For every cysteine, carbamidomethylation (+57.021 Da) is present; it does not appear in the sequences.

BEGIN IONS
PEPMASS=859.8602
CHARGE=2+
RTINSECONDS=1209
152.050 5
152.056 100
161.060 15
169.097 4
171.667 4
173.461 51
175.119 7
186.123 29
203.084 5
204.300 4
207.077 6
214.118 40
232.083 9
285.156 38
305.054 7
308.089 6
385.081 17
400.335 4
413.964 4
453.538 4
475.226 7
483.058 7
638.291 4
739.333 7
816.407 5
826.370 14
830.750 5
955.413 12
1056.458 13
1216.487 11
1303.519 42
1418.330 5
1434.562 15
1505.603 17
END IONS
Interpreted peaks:
  175.119 y1
  475.226 y4
  638.291 y5
  739.333 y6
  826.370 y7
  955.413 y8
  1056.458 y9
  1216.487 y10
  1303.519 y11
  1434.562 y12
  1505.603 y13
  214.118 b2
  285.156 b3
  186.123 a2
  203.084 AM internal
Suggested sequence: NVAMSCTESTYGNER, confident
Monoisotopic mass: 1717.7036 Da; Intensity explained: 50%; Bond coverage: 11 of 14

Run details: Enzymatic digestion was performed using trypsin. Tandem mass spectra were obtained on Orbitrap Fusion by means of HCD fragmentation.